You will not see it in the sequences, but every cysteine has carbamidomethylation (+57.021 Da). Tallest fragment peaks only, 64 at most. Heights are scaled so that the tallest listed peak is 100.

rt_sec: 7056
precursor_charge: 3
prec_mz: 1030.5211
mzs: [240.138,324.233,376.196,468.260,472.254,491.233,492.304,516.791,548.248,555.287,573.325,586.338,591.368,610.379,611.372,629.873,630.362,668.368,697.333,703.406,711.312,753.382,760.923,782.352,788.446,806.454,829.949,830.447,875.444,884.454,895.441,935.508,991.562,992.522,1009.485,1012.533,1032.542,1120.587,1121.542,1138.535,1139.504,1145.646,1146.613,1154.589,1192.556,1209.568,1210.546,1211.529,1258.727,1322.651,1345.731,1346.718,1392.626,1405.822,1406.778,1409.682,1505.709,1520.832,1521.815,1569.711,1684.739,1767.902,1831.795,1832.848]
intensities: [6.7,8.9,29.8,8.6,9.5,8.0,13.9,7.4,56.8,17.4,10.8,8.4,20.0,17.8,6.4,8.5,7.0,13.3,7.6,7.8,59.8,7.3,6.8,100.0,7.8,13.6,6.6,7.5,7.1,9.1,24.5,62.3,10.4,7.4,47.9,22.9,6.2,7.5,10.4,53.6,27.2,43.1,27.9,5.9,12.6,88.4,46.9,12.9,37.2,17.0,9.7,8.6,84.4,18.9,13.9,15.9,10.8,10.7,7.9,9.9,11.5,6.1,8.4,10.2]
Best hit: AHLGIVSQEPILFDCSIAENIAYGDNSR
Estimated confidence: secure
Could also be: n/a
Chemical formula: C134H209N37O45S
Monoisotopic mass: 3088.4924 Da
Error: +15.9 ppm
Share of listed intensity explained: 67%
Protein match: ATP-dependent translocase ABCB1 (ABCB1, P08183)
Residues: 1111-1138
Taxon: Homo sapiens
Matched peaks:
m/z 782.352: y7+
m/z 1209.568: y11+
m/z 935.508: b9+
m/z 711.312: y6+
m/z 548.248: y5+
m/z 1138.535: y10+
m/z 1009.485: y9+
m/z 1145.646: b11+
m/z 1258.727: b12+
m/z 376.196: y3+
m/z 895.441: y8+
m/z 591.368: b6+
m/z 1405.822: b13+
m/z 1322.651: y12+
m/z 1409.682: y13+
m/z 492.304: b5+
m/z 806.454: b8+
m/z 1192.556: y11-NH3+
m/z 1684.739: y15+
m/z 573.325: b11++
m/z 1520.832: b14+
m/z 1569.711: y14+
m/z 884.454: b16++
m/z 324.233: internal-PIL
m/z 468.260: b9++
m/z 629.873: b12++
m/z 1831.795: y16+
m/z 491.233: y4+
m/z 788.446: b8-H2O+
m/z 703.406: b13++
m/z 516.791: b10++
m/z 875.444: b16-H2O++
m/z 760.923: b14++
m/z 1032.542: b10+
m/z 1767.902: b16+
m/z 1154.589: b21++

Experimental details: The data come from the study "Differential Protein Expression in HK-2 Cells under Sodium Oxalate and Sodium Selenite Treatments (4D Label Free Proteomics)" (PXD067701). The sample is from Homo sapiens. Peptides were generated by digestion with trypsin. How were the spectra acquired? On Q Exactive, using HCD.